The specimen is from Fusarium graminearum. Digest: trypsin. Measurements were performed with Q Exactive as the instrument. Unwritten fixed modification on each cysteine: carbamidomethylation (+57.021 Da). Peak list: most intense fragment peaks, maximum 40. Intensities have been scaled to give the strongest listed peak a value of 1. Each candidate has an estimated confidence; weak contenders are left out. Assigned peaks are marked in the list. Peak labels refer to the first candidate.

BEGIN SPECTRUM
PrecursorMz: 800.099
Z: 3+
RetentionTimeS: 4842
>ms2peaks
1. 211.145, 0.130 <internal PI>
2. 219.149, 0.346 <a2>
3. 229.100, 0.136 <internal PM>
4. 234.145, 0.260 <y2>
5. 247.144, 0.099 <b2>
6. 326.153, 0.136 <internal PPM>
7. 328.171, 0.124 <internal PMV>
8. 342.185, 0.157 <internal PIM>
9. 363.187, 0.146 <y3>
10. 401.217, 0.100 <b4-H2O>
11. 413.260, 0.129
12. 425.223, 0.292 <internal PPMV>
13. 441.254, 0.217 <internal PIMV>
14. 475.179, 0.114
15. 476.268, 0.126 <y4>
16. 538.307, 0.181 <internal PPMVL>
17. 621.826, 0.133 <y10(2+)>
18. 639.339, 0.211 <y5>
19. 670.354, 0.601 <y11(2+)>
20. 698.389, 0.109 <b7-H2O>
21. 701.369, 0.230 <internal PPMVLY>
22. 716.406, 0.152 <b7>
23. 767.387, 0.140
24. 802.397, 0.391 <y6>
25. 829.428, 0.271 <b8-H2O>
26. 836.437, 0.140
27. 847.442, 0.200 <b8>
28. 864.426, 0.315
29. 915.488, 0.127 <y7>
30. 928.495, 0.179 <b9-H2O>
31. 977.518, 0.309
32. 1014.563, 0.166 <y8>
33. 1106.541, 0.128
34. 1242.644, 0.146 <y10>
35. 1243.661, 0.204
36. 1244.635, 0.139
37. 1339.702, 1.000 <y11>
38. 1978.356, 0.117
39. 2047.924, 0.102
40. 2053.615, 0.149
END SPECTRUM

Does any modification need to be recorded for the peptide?
Nope.

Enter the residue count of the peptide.
Residues: 21.

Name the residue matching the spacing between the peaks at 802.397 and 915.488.
The residue matching the gap of 113.091 is leucine or isoleucine (L/I), residue mass 113.084.

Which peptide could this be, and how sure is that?
VFTASPIMVLPPMVLYYIESK
Probability correct: 0.99